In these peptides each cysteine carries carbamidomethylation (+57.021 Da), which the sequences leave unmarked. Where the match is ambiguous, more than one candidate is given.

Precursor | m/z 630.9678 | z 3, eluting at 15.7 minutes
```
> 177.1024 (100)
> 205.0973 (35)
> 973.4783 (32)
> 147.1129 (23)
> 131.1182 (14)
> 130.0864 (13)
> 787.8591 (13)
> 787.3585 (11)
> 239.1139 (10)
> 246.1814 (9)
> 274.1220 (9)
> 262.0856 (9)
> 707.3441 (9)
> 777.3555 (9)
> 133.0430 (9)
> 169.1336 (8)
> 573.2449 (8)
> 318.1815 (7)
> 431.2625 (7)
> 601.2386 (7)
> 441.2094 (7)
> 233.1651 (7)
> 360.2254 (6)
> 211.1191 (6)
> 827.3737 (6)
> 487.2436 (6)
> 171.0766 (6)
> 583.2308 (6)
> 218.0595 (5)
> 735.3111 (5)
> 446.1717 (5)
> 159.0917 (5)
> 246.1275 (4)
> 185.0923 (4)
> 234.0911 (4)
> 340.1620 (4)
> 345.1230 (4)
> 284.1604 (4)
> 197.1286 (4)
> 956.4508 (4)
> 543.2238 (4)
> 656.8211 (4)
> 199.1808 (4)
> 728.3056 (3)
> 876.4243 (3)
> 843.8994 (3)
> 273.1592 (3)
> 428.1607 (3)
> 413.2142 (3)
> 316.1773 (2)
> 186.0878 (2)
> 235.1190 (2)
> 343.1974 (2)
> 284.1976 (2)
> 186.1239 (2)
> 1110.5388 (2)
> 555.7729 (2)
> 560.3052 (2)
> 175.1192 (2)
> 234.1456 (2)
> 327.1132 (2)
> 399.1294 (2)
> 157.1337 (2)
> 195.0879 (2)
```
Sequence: GFICTTTHPVGCEANVK (confident, 99%)
Formula: C80H127N23O26S2 | Monoisotopic mass: 1889.8764 Da | Precursor mass error: +2.7 ppm | Backbone bonds with an ion: 13 of 16 | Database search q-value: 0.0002 | Protein match: Enoyl-[acyl-carrier-protein] reductase [NADH] (fabV, A0A191W4L6) | Residues the ladder does not order: G1-F2, G11-C12
Peak annotations:
y1	147.1129
y2	246.1814
y3	360.2254
y4	431.2625
y5	560.3052
y7	777.3555
y8	876.4243
y9	973.4783
y9^2+	487.2436
y10	1110.5388
y10^2+	555.7729
y12^2+	656.8211
y13^2+	707.3441
y14^2+	787.3585
y15^2+	843.8994
b2	205.0973
b3	318.1815
y1-17	130.0864
y3-17	343.1974
y9-17	956.4508
a2	177.1024
int. PV-28	169.1336
int. AN	186.0878
int. PV	197.1286
int. TH-28	211.1191
int. GC	218.0595
int. CT-28	234.0911
int. HP	235.1190
int. TH	239.1139
int. IC-28	246.1275
int. CT	262.0856
int. IC	274.1220
int. TTH	340.1620
int. TTTH	441.2094
int. VGCE	446.1717
int. PVGCE	543.2238
imm. C(cam)	133.0430
y14^2+ isotope	787.8591

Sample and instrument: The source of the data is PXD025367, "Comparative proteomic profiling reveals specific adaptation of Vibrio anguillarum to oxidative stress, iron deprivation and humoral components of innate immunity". Material from Vibrio anguillarum was analysed. The proteins had been digested by trypsin. Spectra were acquired by HCD fragmentation; the instrument was Q Exactive.